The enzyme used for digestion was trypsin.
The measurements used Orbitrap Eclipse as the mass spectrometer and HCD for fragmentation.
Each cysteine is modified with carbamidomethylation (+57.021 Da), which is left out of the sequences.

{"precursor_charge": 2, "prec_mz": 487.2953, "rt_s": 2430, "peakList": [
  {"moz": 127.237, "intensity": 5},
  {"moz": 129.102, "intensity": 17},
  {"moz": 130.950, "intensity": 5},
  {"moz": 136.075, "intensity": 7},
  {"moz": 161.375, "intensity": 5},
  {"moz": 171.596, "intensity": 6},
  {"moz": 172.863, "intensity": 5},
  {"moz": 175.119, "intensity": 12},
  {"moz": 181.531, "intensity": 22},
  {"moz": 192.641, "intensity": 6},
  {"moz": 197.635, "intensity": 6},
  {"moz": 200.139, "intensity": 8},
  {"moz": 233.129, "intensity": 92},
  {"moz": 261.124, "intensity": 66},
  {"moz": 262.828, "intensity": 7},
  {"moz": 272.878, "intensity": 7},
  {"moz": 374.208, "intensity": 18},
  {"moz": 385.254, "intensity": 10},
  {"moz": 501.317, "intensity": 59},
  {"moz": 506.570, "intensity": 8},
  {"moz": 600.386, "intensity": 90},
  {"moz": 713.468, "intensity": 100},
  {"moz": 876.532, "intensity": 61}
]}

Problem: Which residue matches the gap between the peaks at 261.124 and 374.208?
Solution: Delta = 113.084; match: leucine or isoleucine (L/I) (residue mass 113.084).

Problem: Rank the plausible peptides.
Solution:
  PYIVGAVVR (99%)

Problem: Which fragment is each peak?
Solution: Imm-Y = 136.075 | y1 = 175.119 | a2 = 233.129 | b2 = 261.124 | b3 = 374.208 | y5 = 501.317 | y6 = 600.386 | y7 = 713.468 | y8 = 876.532

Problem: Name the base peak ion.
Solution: m/z 713.468 is labelled y7, which refers to the last 7 residues (IVGAVVR), charge 1+.

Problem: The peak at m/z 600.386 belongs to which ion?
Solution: m/z 600.386, ion y6, the last 6 residues (VGAVVR), charge 1+.

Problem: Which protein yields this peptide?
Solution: Leucine-rich repeat-containing protein 47 (LRRC47, Q8N1G4), residues 334 to 342.